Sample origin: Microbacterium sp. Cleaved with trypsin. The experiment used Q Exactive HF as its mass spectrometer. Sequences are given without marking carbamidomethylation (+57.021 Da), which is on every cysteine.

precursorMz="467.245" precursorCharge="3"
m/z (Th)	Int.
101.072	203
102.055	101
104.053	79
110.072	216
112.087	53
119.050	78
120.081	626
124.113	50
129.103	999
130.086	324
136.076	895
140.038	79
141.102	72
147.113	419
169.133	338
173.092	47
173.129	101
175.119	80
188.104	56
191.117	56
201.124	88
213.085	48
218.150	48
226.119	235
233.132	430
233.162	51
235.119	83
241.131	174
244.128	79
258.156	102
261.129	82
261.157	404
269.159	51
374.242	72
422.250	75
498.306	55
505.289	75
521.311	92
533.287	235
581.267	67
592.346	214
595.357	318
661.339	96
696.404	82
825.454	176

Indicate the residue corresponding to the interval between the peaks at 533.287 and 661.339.
Measured gap 128.052 versus residue mass 128.059: a match to glutamine (Q).

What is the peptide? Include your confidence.
TRFQQM[+15.9949]AFLNK
Confidence in the match: 99%

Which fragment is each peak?
101.072 (Imm-Q); 104.053 (Imm-M); 112.087 (Imm-R-NH3); 120.081 (Imm-F); 129.103 (y1-H2O); 130.086 (y1-NH3); 147.113 (y1); 241.131 (b2-NH3); 244.128 (y2-NH3); 258.156 (b2); 261.157 (y2); 374.242 (y3); 505.289 (a4); 521.311 (y4); 533.287 (b4); 592.346 (y5); 661.339 (b5)

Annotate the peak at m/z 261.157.
The identity of the m/z 261.157 peak is y2: the last 2 residues (NK), charge 1+.